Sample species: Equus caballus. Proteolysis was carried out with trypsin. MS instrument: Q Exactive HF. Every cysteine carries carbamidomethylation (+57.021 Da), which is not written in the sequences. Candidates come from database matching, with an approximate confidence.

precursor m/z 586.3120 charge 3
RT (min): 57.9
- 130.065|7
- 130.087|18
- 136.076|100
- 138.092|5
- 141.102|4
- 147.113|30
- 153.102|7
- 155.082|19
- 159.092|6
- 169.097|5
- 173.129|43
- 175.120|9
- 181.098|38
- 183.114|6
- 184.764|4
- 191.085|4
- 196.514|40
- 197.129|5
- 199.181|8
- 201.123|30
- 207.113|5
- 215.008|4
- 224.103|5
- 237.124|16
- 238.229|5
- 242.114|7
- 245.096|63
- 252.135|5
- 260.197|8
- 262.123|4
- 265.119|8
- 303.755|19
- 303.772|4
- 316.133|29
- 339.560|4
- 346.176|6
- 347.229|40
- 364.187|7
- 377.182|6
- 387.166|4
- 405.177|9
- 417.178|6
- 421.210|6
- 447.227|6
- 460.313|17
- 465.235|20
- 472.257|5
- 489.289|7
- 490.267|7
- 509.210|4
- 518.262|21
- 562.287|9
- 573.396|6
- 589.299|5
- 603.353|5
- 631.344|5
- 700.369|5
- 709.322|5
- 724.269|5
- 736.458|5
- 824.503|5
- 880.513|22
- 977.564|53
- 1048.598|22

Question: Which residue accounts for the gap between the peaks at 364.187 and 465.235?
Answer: A difference of 101.048 is observed; it matches threonine (T), residue mass 101.048.

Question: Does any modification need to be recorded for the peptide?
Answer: Yes. To report: oxidation on M6.

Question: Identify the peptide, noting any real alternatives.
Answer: {"VTYTPM(+15.99)APGSYLISIK": "confident, 99%"}

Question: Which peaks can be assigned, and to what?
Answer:
- y1, 147.113
- y2, 260.197
- y3, 347.229
- y4, 460.313
- y5, 573.396
- y6, 736.458
- y8, 880.513
- y9, 977.564
- y9^2, 489.289
- y10, 1048.598
- b2, 201.123
- b3, 364.187
- b4, 465.235
- b5, 562.287
- b6, 709.322
- y1-NH3, 130.087
- b2-H2O, 183.114
- b3-H2O, 346.176
- b4-H2O, 447.227
- a2, 173.129
- internal AP-CO, 141.102
- internal PG, 155.082
- internal AP, 169.097
- internal PGS-H2O, 224.103
- internal TY-CO, 237.124
- internal PGS, 242.114
- internal PM(+15.99), 245.096
- internal TY, 265.119
- internal PM(+15.99)A, 316.133
- internal PGSY, 405.177
- internal TPM(+15.99)A, 417.178
- internal GSYL, 421.210
- internal YTPM(+15.99), 509.210
- internal PGSYL, 518.262
- internal PGSYLI, 631.344
- immonium Y, 136.076

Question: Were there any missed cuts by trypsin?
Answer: Missed sites: 0.

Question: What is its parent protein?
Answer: Filamin A (FLNA, F7BH02), residues 2485 to 2500.

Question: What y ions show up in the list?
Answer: y1, y2, y3, y4, y5, y6, y8, y9 and y10.